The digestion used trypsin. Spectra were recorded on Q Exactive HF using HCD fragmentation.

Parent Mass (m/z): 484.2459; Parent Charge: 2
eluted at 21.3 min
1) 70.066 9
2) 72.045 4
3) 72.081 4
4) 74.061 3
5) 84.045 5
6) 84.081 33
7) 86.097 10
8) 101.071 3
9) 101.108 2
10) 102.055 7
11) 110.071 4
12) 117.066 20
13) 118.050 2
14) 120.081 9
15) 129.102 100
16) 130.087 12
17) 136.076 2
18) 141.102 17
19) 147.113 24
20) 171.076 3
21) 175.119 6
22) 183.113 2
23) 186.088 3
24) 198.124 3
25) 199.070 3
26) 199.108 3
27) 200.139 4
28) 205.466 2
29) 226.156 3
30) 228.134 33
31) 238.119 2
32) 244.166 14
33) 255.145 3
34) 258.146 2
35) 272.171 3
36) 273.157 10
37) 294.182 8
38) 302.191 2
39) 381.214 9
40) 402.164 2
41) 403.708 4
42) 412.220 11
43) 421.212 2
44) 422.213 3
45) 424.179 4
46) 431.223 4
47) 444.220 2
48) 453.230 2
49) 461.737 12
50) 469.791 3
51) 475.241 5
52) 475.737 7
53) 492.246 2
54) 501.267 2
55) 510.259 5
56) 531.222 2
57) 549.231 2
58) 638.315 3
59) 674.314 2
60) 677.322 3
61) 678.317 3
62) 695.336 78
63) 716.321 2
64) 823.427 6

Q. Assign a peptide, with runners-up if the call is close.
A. (+57.02)-SKGQESFK
Est. probability: 0.85

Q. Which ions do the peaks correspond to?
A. 84.05 = Imm-E-H2O, 84.08 = Imm-K-NH3, 101.07 = Imm-Q, 101.11 = Imm-K, 102.06 = Imm-E, 117.07 = a1, 120.08 = Imm-F, 129.10 = y1-H2O, 130.09 = y1-NH3, 147.11 = y1, 186.09 = int GQ, 255.15 = b2-H2O, 273.16 = b2, 294.18 = y2, 381.21 = y3, 402.16 = int GQES, 403.71 = y7-NH3 2+, 412.22 = y7 2+, 475.24 = prec-H2O 2+, 475.74 = prec-NH3 2+, 492.25 = y4-H2O, 510.26 = y4, 638.32 = y5, 674.31 = b6, 677.32 = y6-H2O, 678.32 = y6-NH3, 695.34 = y6, 823.43 = y7

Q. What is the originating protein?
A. Nucleophosmin (NPM1, P06748), residues 222 to 229.

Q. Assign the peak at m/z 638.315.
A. For m/z 638.315, the assignment is y5: the last 5 residues (QESFK), charge 1+.

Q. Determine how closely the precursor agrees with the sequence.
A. The calculated m/z equals 484.2458; accordingly, the error equals +0.2 ppm.